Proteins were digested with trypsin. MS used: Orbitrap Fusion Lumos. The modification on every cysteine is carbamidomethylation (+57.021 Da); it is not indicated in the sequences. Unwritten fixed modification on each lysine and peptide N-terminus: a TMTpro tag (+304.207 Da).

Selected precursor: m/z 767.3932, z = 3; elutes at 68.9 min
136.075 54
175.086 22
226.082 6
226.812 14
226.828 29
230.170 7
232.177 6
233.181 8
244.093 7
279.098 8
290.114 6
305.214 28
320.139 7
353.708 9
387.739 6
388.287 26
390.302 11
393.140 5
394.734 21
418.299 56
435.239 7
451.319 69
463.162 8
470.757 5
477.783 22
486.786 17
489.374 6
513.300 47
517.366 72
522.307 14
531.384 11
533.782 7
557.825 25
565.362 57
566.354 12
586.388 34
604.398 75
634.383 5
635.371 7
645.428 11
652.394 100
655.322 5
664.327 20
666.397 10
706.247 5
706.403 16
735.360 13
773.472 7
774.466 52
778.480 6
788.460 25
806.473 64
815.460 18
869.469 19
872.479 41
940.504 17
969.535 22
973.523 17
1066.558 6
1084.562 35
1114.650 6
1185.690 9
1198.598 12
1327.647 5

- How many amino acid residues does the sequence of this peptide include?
  14 residues long.

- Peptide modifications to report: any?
  Yes, specifically oxidation on W4.

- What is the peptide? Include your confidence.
  LVSW(+15.99)YDNETGYSNK, probability 0.90

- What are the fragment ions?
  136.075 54 immonium Y
175.086 22 unknown
226.082 6 int. NE-H2O
226.812 14 unknown
226.828 29 unknown
230.170 7 unknown
232.177 6 unknown
233.181 8 unknown
244.093 7 int. NE
279.098 8 int. YD
290.114 6 int. SW(+15.99)
305.214 28 tag ion
320.139 7 unknown
353.708 9 unknown
387.739 6 unknown
388.287 26 unknown
390.302 11 a1+
393.140 5 int. YDN
394.734 21 unknown
418.299 56 b1+
435.239 7 unknown
451.319 69 y1+
463.162 8 unknown
470.757 5 unknown
477.783 22 unknown
486.786 17 unknown
489.374 6 a2+
513.300 47 unknown
517.366 72 b2+
522.307 14 unknown
531.384 11 unknown
533.782 7 unknown
557.825 25 unknown
565.362 57 y2+
566.354 12 unknown
586.388 34 b3-H2O+
604.398 75 b3+
634.383 5 y3-H2O+
635.371 7 y3-NH3+
645.428 11 unknown
652.394 100 y3+
655.322 5 unknown
664.327 20 unknown
666.397 10 unknown
706.247 5 unknown
706.403 16 unknown
735.360 13 unknown
773.472 7 unknown
774.466 52 unknown
778.480 6 a4+
788.460 25 b4-H2O+
806.473 64 b4+
815.460 18 y4+
869.469 19 unknown
872.479 41 y5+
940.504 17 unknown
969.535 22 b5+
973.523 17 y6+
1066.558 6 b6-H2O+
1084.562 35 b6+
1114.650 6 unknown
1185.690 9 unknown
1198.598 12 b7+
1327.647 5 b8+

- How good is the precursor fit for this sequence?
  By calculation the m/z is 767.3945, which means an error of -1.7 ppm.

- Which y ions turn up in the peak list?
  y1, y2, y3, y4, y5 and y6.

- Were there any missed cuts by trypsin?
  It has none.

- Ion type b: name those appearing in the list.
  b1, b2, b3, b4, b5, b6, b7 and b8.